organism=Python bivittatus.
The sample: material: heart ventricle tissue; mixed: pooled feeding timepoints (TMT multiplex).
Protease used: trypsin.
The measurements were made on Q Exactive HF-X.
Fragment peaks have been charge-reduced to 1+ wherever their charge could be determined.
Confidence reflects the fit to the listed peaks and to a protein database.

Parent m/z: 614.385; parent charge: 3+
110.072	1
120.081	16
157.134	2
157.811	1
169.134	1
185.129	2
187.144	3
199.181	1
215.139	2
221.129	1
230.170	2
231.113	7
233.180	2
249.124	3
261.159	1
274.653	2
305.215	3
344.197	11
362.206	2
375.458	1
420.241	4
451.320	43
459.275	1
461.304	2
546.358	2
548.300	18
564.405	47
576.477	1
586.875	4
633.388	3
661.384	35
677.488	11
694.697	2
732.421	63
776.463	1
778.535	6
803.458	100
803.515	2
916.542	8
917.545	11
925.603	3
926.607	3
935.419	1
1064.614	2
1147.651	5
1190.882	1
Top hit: (tmtpro)-DQLAAIFTLLK(tmtpro)
Estimated confidence: 99%
Monoisotopic mass: 1840.1319 Da | Bonds covered: 10 of 10 | From protein: Matrix-remodeling-associated protein 7 isoform X1 (MXRA7, A0A9F2WC86) | Location: 240-250 | Order not fixed by the main ion series: none
Peak identities: 451.320 y1 | 564.405 y2 | 677.488 y3 | 778.535 y4 | 925.603 y5 | 420.241 b1 | 548.300 b2 | 661.384 b3 | 732.421 b4 | 803.458 b5 | 916.542 b6 | 546.358 y7-H2O²⁺ | 633.388 a3 | 157.134 LA-CO internal | 185.129 LA internal | 187.144 TL-CO internal | 215.139 TL internal | 221.129 FT-CO internal | 231.113 FT-H2O internal | 249.124 FT internal | 261.159 IF internal | 344.197 IFT-H2O internal | 362.206 IFT internal | 120.081 F immonium | 305.215 intact tag | 926.607 y5 isotope